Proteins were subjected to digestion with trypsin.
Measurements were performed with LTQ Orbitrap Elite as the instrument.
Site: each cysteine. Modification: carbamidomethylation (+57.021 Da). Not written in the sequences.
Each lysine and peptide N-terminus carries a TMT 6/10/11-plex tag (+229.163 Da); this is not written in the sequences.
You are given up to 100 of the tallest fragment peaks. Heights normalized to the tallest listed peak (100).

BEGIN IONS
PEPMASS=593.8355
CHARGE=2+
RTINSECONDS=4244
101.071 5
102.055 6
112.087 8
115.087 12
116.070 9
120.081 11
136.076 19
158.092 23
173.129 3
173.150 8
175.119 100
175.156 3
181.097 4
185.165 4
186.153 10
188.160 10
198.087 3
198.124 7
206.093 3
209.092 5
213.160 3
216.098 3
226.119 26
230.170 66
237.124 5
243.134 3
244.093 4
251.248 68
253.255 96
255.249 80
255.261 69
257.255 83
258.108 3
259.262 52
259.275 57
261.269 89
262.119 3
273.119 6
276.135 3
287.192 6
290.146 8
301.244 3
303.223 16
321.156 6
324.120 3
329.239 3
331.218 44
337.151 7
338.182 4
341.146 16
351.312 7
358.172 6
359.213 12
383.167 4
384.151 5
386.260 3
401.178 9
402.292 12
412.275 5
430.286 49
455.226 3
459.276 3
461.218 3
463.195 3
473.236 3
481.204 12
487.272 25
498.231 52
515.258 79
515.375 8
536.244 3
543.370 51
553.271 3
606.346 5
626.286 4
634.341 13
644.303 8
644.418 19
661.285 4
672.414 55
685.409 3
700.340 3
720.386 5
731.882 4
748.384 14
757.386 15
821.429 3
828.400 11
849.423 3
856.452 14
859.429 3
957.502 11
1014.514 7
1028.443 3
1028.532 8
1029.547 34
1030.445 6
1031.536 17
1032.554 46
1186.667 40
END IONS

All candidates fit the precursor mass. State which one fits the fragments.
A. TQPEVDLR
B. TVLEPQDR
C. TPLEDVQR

Candidate B.

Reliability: confident, 99%
Marked peaks: 175.119 y1, 515.258 y4, 230.170 intact tag, 672.414 b4, 498.231 y4-NH3, 543.370 b3, 430.286 b2, 331.218 b1, 1186.667 parent, 158.092 y1-NH3, 644.418 a4, 341.146 int PQD, 303.223 a1, 757.386 y6, 856.452 y7, 402.292 a2, 401.178 y3-NH3, 112.087 imm(R-NH3), 644.303 y5, 290.146 y2, 515.375 a3, 102.055 imm(E), 273.119 y2-NH3, 101.071 imm(Q), 412.275 b2-H2O, 626.286 y5-H2O
Probably co-isolated: EQFNTYR/2 at m/z 593.81, with 338.182 y2, 487.272 b2, 553.271 y4, 634.341 b3, 700.340 y5, 748.384 b4, 828.400 y6